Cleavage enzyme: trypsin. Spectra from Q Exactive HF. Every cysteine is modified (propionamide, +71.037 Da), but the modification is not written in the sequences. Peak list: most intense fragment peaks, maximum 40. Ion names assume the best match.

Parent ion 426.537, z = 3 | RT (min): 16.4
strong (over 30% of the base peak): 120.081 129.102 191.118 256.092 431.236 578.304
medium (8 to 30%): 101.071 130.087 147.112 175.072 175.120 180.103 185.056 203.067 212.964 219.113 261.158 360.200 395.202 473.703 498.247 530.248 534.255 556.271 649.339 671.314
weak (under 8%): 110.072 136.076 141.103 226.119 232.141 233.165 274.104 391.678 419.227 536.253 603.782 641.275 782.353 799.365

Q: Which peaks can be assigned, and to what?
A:
* 147.112 = y1
* 261.158 = y2
* 419.227 = y4
* 534.255 = y5
* 671.314 = y6
* 799.365 = y7
* 530.248 = y9++
* 603.782 = y10++
* 219.113 = b2
* 473.703 = b8++
* 129.102 = y1-H2O
* 130.087 = y1-NH3
* 782.353 = y7-NH3
* 391.678 = y7-NH3++
* 498.247 = y9-CH4SO++
* 191.118 = a2
* 536.253 = internal-FLM(ox)Q
* 101.071 = Imm-Q
* 110.072 = Imm-H
* 120.081 = Imm-F

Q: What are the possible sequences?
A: AFLM(ox)QHDSANK
Estimated confidence: near certain
Likely interfering peptide: DSAFAQGR, charge 2, m/z 426.20; its peaks: y1 175.120, b2 203.067, y2 232.141, b3 274.104, y3 360.200, y4 431.236, y5 578.304, y6 649.339